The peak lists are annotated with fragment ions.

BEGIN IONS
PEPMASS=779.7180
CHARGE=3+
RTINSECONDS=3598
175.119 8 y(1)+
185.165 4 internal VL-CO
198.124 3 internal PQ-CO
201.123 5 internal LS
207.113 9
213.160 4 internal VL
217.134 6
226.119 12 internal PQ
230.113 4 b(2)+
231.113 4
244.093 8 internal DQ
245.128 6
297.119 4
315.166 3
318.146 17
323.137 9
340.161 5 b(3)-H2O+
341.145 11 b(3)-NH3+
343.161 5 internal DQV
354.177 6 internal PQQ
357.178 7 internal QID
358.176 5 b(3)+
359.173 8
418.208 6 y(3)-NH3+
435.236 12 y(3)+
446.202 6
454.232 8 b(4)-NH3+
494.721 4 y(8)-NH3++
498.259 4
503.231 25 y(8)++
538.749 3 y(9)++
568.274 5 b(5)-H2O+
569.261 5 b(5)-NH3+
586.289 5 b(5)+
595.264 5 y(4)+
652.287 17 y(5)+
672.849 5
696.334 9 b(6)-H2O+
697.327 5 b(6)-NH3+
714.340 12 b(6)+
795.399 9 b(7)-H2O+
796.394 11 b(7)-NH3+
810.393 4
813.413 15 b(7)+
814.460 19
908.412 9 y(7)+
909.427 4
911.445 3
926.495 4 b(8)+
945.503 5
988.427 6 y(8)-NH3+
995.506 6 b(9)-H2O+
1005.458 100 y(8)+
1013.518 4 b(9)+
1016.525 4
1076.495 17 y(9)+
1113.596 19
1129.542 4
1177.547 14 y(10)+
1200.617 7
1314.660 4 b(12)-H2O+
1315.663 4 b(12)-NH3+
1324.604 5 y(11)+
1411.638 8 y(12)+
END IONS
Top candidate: QTQIDQVLSFTAPQQGC(+57.02)PYR (0.99)
Formula: C101H157N29O33S
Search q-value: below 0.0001
Residues whose order the peaks leave open: Q1-T2, I4-D5, P18-Y19

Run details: Digest: trypsin. Spectra were acquired by HCD fragmentation.